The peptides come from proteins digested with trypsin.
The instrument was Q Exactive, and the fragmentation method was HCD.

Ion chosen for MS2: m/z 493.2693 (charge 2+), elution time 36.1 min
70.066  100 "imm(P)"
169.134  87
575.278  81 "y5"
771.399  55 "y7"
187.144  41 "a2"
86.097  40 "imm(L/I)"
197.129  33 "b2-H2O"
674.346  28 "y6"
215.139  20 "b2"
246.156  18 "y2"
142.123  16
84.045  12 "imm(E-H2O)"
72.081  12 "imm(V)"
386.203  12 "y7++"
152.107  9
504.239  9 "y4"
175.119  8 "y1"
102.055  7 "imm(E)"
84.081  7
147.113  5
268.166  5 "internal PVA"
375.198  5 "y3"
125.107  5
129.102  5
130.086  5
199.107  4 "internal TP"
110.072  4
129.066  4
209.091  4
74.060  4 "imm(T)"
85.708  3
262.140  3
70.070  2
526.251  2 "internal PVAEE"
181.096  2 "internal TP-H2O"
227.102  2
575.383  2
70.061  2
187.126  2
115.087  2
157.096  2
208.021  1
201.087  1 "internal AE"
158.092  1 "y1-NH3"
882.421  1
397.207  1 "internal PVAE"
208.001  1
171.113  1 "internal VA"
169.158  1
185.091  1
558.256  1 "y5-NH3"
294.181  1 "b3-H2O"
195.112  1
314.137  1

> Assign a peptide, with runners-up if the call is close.
- LTPVAEEAR [0.99]

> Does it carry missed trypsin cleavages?
There are none.

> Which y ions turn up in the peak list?
y1, y2, y3, y4, y5, y6 and y7.

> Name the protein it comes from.
Apolipoprotein A-I (B5G357), residues 164 to 172; it is shared, with other genes numbering 1.

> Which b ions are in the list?
b2.